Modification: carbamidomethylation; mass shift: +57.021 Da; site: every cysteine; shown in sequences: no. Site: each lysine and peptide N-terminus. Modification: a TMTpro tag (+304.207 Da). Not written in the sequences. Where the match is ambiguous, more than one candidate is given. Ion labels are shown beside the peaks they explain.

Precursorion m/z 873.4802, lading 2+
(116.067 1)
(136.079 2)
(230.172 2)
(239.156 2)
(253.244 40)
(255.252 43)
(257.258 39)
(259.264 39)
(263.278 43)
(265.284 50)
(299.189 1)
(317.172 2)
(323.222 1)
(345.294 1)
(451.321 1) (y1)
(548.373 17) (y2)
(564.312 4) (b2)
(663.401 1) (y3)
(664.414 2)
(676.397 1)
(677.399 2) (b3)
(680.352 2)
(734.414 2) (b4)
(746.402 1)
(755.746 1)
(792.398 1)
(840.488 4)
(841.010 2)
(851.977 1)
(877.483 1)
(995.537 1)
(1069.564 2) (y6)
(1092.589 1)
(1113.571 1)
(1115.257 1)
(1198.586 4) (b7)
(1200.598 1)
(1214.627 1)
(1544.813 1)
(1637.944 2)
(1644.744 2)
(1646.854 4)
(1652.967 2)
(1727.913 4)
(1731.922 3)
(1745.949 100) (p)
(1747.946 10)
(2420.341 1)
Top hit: QMIGWYDPK
Conf.: 0.75
Precursor neutral mass: 1744.946 Da

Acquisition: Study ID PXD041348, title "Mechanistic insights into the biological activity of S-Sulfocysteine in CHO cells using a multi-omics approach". Sample: Cricetulus griseus. The sample: run type: fraction series; strain: CHO-K1 GS; material: cells; extract: tryptic peptides, high pH reversed-phase fraction; fraction: fraction 4. Protein cleavage by trypsin. MS instrument: timsTOF Pro.